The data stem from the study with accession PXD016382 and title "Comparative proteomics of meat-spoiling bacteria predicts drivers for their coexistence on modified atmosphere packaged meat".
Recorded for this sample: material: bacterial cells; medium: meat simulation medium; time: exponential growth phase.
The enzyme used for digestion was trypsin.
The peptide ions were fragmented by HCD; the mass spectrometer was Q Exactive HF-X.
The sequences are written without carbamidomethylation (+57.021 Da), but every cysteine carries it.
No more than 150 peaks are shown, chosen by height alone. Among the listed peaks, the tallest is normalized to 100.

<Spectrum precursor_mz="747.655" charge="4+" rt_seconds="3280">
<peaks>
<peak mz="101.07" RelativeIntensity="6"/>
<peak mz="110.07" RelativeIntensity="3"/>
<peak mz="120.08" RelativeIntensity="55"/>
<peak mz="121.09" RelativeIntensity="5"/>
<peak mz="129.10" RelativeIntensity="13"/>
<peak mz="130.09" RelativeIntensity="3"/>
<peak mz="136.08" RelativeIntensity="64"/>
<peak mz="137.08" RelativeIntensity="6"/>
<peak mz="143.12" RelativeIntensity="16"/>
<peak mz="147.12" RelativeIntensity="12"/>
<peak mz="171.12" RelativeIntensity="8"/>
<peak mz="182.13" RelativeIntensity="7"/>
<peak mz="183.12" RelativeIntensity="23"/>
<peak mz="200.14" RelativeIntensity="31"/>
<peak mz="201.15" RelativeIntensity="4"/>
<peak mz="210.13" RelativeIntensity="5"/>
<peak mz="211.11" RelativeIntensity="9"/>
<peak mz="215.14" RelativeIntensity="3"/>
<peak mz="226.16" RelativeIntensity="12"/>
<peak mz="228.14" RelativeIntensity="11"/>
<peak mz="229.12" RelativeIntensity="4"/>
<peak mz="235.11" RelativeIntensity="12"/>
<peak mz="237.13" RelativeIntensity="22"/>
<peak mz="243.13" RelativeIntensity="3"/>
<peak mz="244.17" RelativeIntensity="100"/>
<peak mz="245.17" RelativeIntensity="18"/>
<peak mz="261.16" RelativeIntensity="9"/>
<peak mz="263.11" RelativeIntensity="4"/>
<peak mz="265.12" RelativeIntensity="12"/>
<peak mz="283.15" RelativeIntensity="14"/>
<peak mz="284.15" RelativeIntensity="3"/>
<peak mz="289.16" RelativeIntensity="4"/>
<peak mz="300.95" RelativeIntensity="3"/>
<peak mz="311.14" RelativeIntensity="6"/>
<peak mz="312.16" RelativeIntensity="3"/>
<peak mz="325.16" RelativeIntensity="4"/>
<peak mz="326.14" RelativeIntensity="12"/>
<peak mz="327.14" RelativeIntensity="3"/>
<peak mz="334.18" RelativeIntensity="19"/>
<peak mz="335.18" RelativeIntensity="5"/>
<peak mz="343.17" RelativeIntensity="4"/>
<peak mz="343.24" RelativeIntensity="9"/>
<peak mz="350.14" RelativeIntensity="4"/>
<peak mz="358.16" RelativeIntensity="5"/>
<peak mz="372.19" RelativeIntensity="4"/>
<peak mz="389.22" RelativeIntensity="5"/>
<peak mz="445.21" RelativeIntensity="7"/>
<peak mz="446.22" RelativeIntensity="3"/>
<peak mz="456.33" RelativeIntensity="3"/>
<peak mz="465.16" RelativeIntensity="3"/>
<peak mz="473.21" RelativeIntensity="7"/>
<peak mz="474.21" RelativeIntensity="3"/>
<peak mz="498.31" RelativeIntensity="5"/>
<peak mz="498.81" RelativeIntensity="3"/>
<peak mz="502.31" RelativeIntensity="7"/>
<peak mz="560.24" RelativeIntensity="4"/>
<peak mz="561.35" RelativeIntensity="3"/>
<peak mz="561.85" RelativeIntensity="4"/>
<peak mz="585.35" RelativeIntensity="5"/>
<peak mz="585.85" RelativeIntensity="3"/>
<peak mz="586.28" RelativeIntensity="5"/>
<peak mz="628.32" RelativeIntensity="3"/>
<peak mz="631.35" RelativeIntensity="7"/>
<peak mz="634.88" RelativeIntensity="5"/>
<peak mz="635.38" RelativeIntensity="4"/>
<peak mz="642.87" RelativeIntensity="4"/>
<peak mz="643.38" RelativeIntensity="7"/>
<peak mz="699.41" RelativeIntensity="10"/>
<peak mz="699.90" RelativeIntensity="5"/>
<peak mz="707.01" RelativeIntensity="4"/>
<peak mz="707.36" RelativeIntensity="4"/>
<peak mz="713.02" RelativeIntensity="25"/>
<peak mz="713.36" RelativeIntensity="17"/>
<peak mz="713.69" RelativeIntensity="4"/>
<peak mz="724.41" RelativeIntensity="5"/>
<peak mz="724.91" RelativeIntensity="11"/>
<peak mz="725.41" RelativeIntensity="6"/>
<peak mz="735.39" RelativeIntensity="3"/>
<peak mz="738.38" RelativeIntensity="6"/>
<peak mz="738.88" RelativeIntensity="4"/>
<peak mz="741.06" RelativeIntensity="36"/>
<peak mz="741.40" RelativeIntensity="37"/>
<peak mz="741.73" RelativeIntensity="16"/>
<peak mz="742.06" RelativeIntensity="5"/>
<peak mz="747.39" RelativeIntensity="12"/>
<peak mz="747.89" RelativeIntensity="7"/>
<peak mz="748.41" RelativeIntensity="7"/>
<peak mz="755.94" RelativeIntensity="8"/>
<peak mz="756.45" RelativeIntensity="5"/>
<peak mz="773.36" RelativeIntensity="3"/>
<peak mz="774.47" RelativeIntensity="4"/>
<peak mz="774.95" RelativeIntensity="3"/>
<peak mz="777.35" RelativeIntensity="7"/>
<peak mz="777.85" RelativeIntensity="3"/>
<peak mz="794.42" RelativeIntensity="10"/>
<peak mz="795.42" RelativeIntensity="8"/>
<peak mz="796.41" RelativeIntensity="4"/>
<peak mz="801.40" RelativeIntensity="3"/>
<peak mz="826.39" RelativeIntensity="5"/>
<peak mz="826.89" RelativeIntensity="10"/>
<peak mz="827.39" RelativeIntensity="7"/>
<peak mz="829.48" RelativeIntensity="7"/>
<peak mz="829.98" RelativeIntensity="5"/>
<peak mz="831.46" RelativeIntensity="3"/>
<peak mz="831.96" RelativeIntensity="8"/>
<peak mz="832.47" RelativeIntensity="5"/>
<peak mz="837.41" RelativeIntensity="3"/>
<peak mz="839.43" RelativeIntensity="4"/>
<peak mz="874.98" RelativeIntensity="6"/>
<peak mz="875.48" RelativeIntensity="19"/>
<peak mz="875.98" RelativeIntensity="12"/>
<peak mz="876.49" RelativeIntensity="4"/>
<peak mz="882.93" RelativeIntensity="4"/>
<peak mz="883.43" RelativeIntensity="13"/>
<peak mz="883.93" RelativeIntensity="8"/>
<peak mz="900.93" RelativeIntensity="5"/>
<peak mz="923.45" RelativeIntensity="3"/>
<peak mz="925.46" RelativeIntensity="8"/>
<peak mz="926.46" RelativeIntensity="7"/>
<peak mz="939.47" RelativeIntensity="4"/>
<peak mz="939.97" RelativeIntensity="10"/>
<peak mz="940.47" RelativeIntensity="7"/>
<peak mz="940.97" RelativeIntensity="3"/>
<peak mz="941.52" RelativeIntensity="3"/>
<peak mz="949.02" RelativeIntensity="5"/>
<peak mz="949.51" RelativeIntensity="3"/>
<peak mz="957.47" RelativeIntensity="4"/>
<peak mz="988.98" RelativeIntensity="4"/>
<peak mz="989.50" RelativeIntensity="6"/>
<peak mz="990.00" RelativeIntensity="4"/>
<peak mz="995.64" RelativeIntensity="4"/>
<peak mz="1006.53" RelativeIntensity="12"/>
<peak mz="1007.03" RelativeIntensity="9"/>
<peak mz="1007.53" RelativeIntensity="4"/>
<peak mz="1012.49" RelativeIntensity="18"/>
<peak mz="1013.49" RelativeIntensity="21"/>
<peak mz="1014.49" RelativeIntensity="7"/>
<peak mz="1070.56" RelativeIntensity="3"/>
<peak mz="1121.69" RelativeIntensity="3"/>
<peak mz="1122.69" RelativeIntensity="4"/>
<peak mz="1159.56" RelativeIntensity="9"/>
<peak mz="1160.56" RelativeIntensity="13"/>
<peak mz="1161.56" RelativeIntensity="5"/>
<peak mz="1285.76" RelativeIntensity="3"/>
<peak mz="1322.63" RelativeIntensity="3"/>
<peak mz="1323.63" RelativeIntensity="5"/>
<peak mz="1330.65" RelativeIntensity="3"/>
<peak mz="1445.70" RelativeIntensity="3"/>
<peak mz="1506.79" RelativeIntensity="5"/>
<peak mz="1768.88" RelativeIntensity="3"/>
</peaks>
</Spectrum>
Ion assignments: 101.07 is immonium Q | 120.08 is immonium F | 121.09 is immonium F isotope | 129.10 is y1-H2O | 130.09 is y1-NH3 | 136.08 is immonium Y | 137.08 is immonium Y isotope | 147.12 is y1 | 211.11 is b2-H2O | 229.12 is b2 | 358.16 is b3 | 498.31 is y9++ | 498.81 is y9++ isotope | 585.35 is y11++ | 585.85 is y11++ isotope | 586.28 is b5 | 634.88 is y12++ | 635.38 is y12++ isotope | 699.41 is y13++ | 755.94 is y14++ | 756.45 is y14++ isotope | 829.48 is y15++ | 829.98 is y15++ isotope | 925.46 is b8 | 926.46 is b8 isotope | 1330.65 is b11
Putative IDs:
1. LDELDPIEQNYFLEVSSPGAERPLKK (prob. 0.90)
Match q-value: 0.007
Protein's organism: Brochothrix thermosphacta
Observed mass: 2986.591 Da
Order taken from the database: L1-D2, L4-D5, P6-E8, Q9-Y11, P18-K25
Likely also present: GIYFSMYELQNK/2 at m/z 746.87, with 171.12 is b2 | 261.16 is y2 | 334.18 is b3 | 389.22 is y3 | 502.31 is y4 | 631.35 is y5 | 794.42 is y6 | 1012.49 is y8 | 1159.56 is y9 | 1322.63 is y10